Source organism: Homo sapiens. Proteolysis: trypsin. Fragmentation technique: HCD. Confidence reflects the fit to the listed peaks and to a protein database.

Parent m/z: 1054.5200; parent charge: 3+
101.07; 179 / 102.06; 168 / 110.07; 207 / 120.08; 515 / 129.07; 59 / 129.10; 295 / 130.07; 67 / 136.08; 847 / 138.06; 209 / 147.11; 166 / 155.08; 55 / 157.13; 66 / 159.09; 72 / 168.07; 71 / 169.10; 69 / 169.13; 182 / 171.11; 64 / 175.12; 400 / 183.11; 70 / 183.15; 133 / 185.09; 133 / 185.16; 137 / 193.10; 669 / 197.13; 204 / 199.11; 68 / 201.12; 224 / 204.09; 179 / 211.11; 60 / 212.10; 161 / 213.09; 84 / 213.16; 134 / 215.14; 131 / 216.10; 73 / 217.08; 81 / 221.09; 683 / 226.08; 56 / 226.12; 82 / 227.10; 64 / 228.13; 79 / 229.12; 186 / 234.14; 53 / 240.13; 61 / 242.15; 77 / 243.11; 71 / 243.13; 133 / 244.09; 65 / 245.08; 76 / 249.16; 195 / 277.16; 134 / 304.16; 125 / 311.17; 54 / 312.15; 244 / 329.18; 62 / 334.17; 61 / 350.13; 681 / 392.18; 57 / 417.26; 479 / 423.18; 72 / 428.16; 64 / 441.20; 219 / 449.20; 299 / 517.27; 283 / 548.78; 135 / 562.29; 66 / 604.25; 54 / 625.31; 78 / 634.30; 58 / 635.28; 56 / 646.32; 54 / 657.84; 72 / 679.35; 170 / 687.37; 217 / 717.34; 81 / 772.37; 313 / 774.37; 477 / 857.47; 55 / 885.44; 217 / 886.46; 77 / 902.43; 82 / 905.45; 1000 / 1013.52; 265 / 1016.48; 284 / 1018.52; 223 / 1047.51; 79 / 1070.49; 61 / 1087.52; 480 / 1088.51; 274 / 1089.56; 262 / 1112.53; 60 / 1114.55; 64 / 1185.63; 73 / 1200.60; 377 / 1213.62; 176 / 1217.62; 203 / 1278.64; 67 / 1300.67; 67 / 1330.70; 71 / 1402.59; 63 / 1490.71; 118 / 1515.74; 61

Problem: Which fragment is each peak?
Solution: y1 +R 175.12 | y2 +E 304.16 | y4 +NV 517.27 | y5 +E 646.32 | y6 +A 717.34 | y7 +G 774.37 | y8 +Q 902.43 | y9 +N 1016.48 | y10 +A 1087.52 | y11 +I 1200.60 | b5 625.31 | b6 +F 772.37 | b8 +LQ 1013.52 | b9 +T 1114.55 | b10 +V 1213.62 | b11++ +T 657.84 | b14 +GSG 1515.74 | y10-NH3 1070.49 | b9-H2O++ 548.78 | internal QTV-H2O 311.17 | internal QTV 329.18 | imm(Q) 101.07 | imm(E) 102.06 | imm(F) 120.08 | imm(Y) 136.08

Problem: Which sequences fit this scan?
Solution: RSYFAFLQTVTGSGMSEVIANQGAENVER
Confidence: 0.99

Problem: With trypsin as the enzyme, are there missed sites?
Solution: The peptide has 1, after R1.